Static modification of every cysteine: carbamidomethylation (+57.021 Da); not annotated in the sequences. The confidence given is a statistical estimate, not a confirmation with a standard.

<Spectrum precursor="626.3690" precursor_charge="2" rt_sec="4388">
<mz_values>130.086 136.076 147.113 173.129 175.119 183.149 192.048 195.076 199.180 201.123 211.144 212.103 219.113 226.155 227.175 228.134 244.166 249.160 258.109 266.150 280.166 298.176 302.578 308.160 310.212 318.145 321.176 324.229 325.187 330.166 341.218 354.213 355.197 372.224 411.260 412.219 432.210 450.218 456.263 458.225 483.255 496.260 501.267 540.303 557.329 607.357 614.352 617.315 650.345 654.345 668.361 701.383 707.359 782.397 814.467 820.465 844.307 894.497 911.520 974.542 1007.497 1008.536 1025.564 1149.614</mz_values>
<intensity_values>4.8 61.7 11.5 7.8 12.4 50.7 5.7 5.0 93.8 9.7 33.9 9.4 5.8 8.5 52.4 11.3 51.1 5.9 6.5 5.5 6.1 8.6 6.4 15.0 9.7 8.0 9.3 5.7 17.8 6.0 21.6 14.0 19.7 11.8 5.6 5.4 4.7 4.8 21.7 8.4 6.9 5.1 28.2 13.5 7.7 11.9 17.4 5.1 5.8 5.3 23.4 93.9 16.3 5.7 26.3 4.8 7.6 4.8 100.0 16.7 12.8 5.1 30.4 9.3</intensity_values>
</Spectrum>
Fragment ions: 147.113 is y1 +K, 244.166 is y2 +P, 372.224 is y3 +Q, 501.267 is y4 +E, 614.352 is y5 +L, 701.383 is y6 +S, 814.467 is y7 +I, 911.520 is y8 +P, 456.263 is y8++, 1025.564 is y9 +N, 227.175 is b2 +LL, 341.218 is b3 +N, 130.086 is y1-NH3, 226.155 is y2-H2O, 354.213 is y3-H2O, 355.197 is y3-NH3, 483.255 is y4-H2O, 894.497 is y8-NH3, 1008.536 is y9-NH3, 199.180 is a2, 173.129 is int. IS-CO, 183.149 is int. PI-CO, 201.123 is int. IS, 211.144 is int. PI, 212.103 is int. NP, 228.134 is int. LN, 258.109 is int. EQ, 280.166 is int. PIS-H2O, 298.176 is int. PIS, 325.187 is int. LNP, 330.166 is int. SLE, 411.260 is int. PISL, 412.219 is int. NPIS, 458.225 is int. SLEQ, 540.303 is int. PISLE, 668.361 is int. PISLEQ
Putative peptide: LLNPISLEQPK [secure]
Formula: C57H98N14O17; Species: Cajanus cajan; Observed mass: 1250.723 Da; Stretches of unproven order: none

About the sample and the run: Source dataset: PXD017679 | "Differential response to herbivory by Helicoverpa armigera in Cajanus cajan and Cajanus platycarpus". The sample comes from Cajanus cajan. Experimental condition: material: leaf. Protease: trypsin. Instrument: Q Exactive HF.